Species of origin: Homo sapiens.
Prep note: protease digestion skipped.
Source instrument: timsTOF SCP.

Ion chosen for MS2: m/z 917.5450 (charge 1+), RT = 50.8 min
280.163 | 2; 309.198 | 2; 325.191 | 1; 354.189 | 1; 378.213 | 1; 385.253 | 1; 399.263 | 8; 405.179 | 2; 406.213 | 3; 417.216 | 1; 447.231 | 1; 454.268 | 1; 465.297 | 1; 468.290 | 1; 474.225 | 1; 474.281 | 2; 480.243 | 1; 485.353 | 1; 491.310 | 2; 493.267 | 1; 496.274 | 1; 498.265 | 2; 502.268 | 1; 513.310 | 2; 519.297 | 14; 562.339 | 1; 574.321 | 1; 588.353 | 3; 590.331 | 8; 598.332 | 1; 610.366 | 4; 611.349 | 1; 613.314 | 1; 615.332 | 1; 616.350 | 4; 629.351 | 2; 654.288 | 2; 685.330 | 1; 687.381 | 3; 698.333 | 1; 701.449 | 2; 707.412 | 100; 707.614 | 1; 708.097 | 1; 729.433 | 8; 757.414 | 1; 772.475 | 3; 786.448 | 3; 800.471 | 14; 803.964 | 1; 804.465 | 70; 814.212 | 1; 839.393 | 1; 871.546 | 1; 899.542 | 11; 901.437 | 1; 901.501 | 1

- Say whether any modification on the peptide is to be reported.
  No reportable modification.

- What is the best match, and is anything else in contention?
  IPPPNPLAV
Confidence: 0.99
Next best: nothing close

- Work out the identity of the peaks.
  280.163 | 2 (?); 309.198 | 2 (?); 325.191 | 1 (int(NPL)); 354.189 | 1 (?); 378.213 | 1 (?); 385.253 | 1 (?); 399.263 | 8 (y4); 405.179 | 2 (?); 406.213 | 3 (int(PPPN)); 417.216 | 1 (?); 447.231 | 1 (?); 454.268 | 1 (?); 465.297 | 1 (?); 468.290 | 1 (?); 474.225 | 1 (?); 474.281 | 2 (?); 480.243 | 1 (?); 485.353 | 1 (?); 491.310 | 2 (?); 493.267 | 1 (?); 496.274 | 1 (y5-NH3); 498.265 | 2 (?); 502.268 | 1 (b5-NH3); 513.310 | 2 (y5); 519.297 | 14 (b5); 562.339 | 1 (?); 574.321 | 1 (?); 588.353 | 3 (a6); 590.331 | 8 (int(PPNPLA)); 598.332 | 1 (b6-H2O); 610.366 | 4 (y6); 611.349 | 1 (?); 613.314 | 1 (?); 615.332 | 1 (?); 616.350 | 4 (b6); 629.351 | 2 (?); 654.288 | 2 (?); 685.330 | 1 (?); 687.381 | 3 (?); 698.333 | 1 (?); 701.449 | 2 (a7); 707.412 | 100 (y7); 707.614 | 1 (?); 708.097 | 1 (?); 729.433 | 8 (b7); 757.414 | 1 (?); 772.475 | 3 (a8); 786.448 | 3 (?); 800.471 | 14 (b8); 803.964 | 1 (?); 804.465 | 70 (y8); 814.212 | 1 (?); 839.393 | 1 (?); 871.546 | 1 (?); 899.542 | 11 (precursor-H2O); 901.437 | 1 (?); 901.501 | 1 (?)